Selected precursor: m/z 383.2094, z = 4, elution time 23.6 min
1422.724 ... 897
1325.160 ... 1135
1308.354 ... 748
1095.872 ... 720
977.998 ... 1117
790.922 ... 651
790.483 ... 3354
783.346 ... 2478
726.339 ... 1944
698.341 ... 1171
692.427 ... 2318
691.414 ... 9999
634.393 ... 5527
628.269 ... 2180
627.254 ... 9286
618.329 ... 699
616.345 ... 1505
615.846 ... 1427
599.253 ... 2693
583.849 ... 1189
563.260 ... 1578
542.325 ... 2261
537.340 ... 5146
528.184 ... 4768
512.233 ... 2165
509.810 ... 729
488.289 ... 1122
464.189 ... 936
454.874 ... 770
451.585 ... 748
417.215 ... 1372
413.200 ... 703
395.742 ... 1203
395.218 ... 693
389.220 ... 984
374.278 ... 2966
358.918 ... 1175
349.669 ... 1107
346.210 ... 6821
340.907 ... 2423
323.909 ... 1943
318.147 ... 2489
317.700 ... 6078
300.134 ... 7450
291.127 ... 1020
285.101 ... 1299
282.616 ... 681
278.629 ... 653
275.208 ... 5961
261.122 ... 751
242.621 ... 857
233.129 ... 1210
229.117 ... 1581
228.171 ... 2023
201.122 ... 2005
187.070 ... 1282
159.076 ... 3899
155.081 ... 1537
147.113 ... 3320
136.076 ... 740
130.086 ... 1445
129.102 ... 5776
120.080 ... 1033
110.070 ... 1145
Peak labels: 147.113 y1; 275.208 y2; 374.278 y3; 537.340 y4; 634.393 y5; 317.700 y5++; 691.414 y6; 346.210 y6++; 790.483 y7; 395.742 y7++; 542.325 y10++; 229.117 b2; 129.102 y1-H2O; 130.086 y1-NH3; 201.122 a2; 155.081 int. GP; 159.076 int. DA-CO; 187.070 int. DA; 228.171 int. VK; 233.129 int. PY-CO; 261.122 int. PY; 285.101 int. M(+15.99)H; 318.147 int. GPY; 417.215 int. VGPY; 488.289 int. PYVK; 110.070 imm(H); 136.076 imm(Y)
Proposed peptides:
* IDAM(+15.99)HGVVGPYVKK (99%)
Molecular formula: C69H112N18O19S
Share of listed intensity explained: 56%
Cleavages seen: 9 of 13
Protein match: Phosphoglucomutase-1 (PGM1, P36871)
Position in protein: 222-235
Precursor neutral mass: 1528.808 Da
Order taken from the database: I1-D2, A3-M4, H5-V7

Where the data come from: Source species: Homo sapiens. The proteins were cleaved with trypsin. Precursor fragmentation: HCD.